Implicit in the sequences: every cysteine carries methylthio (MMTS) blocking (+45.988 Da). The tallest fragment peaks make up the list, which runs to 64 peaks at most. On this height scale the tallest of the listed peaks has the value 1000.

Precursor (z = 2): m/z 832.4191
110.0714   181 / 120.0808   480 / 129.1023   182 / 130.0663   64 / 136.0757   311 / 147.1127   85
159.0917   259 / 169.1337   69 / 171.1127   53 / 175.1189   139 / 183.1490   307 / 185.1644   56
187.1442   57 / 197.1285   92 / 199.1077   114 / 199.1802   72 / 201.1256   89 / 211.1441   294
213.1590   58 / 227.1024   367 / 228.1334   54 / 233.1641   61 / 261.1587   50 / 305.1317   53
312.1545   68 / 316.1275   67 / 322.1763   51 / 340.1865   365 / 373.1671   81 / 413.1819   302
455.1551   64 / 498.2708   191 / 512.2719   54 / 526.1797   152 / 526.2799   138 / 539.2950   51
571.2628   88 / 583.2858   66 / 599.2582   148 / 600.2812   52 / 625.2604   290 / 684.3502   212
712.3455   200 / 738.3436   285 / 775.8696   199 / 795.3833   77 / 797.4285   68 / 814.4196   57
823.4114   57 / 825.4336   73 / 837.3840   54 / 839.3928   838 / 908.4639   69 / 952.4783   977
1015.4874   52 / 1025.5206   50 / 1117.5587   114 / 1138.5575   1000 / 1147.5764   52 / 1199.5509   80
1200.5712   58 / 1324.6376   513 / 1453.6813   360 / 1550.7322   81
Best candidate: LPEWWLTIVACMR
Est. probability: 99%
Alternative assignments: none in contention
PTMs: only the fixed ones; Chemical formula: C77H118N18O17S3; Monoisotopic mass: 1662.8084 Da; Mass error: +9.1 ppm; Explained intensity: 70%; Bond coverage: 10 of 12; Order taken from the database: V9-A10, C11-M12
Assigned peaks: 159.0917: immonium W, 171.1127: internal VA, 175.1189: y1, 183.1490: a2, 185.1644: internal IV-CO, 199.1077: internal PE-CO, 211.1441: b2, 213.1590: internal IV, 227.1024: internal PE, 316.1275: internal EW, 322.1763: b3-H2O, 340.1865: b3, 373.1671: internal WW, 413.1819: internal PEW, 455.1551: y3, 599.2582: internal PEWW, 625.2604: y5, 684.3502: a5, 712.3455: b5, 738.3436: y6, 775.8696: y12++, 823.4114: p-H2O++, 825.4336: b6, 839.3928: y7, 908.4639: b7-H2O, 952.4783: y8, 1138.5575: y9, 1324.6376: y10, 1453.6813: y11, 1550.7322: y12

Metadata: Source organism: Rattus norvegicus. Experimental condition: strain: BXH6 recombinant inbred; material: liver; genotype: Tuft1 nonsense mutant. Enzyme: trypsin. Tandem mass spectra were obtained on Orbitrap Exploris 480 by means of HCD fragmentation.